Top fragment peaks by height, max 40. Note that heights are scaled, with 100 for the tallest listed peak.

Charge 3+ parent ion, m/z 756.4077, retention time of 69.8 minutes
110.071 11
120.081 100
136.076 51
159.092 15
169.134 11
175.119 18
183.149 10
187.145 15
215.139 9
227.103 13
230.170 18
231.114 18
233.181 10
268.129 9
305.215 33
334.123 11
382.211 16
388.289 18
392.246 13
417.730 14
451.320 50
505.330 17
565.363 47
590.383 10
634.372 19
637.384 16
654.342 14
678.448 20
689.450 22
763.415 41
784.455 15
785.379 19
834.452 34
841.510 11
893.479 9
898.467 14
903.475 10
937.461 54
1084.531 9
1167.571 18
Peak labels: y1 +K(+304.21) at 451.32; y2 +N at 565.36; y3 +L at 678.45; y4 +Y at 841.51; b1 +(+304.21)-S at 392.25; b2 +I at 505.33; b3 +E at 634.37; b4 +E at 763.42; b5 +A at 834.45; b6 +C at 937.46; b7 +F at 1084.53; b8-H2O at 1167.57; internal TL-CO at 187.15; internal TL at 215.14; Imm-F at 120.08; Imm-Y at 136.08; cleaved tag at 305.22
Possible identities:
1) (+304.21)-SIEEACFTLQYLNK(+304.21) 99%
Mods: a TMTpro tag on the N-terminus and a TMTpro tag on K14; Monoisotopic mass: 2266.2165 Da; Precursor mass error: -6.7 ppm; Explained intensity: 63%; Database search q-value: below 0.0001; Order taken from the database: T8-Q10

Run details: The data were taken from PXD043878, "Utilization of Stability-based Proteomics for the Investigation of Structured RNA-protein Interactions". Sample from Homo sapiens. Experimental condition: strain: LNCaP; material: nuclear lysate. The enzyme used for digestion was trypsin. Acquisition: HCD on Orbitrap Exploris 480.